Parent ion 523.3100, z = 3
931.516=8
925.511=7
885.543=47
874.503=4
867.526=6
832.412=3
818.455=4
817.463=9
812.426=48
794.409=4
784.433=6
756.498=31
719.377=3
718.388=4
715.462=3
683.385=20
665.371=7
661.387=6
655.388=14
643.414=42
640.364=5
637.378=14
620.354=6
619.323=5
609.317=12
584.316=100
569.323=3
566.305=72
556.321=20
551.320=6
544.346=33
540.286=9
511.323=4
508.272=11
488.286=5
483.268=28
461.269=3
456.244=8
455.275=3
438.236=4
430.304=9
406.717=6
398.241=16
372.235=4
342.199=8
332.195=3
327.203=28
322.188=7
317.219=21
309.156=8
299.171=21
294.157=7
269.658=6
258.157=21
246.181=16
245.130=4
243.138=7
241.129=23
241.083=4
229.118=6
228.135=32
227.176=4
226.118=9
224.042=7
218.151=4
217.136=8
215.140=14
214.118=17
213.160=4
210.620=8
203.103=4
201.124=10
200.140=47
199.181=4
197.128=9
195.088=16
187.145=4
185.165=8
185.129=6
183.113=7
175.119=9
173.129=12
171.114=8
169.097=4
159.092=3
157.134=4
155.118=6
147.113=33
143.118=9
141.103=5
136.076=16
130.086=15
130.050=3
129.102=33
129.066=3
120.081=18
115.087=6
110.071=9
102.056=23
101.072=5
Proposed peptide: TRPQTVEIVNIAVK
P(correct): 0.99
PTMs: none | Chemical formula: C69H122N20O21 | Monoisotopic mass: 1566.9093 Da | Matched intensity: 73% | Bond coverage: 11 of 13 | Protein match: Uncharacterized N-acetyltransferase YvbK (yvbK, O32248) | Species: Bacillus subtilis | Residues whose order the peaks leave open: T1-R2, P3-Q4
Matched peaks:
147.113	y1
246.181	y2
317.219	y3
430.304	y4
544.346	y5
643.414	y6
756.498	y7
885.543	y8
258.157	b2
483.268	b4
584.316	b5
683.385	b6
342.199	b6^2+
812.426	b7
406.717	b7^2+
925.511	b8
129.102	y1-H2O
130.086	y1-NH3
867.526	y8-H2O
241.129	b2-NH3
566.305	b5-H2O
665.371	b6-H2O
455.275	a4
556.321	a5
655.388	a6
784.433	a7
143.118	int AV-CO
157.134	int IA-CO
171.114	int AV
173.129	int TV-CO
183.113	int TV-H2O
185.129	int IA
185.165	int IV-CO
200.140	int NI-CO
201.124	int TV
213.160	int IV
214.118	int VN
226.118	int PQ
228.135	int NI
229.118	int VE
299.171	int NIA
327.203	int IVN
398.241	int VNIA
456.244	int EIVN
101.072	imm Q
102.056	imm E

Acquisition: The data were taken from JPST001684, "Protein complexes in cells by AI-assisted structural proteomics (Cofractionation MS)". The sample was prepared from Bacillus subtilis subsp. subtilis str. 168. Recorded for this sample: strain: 168. Digestion: trypsin. Measured on Q Exactive.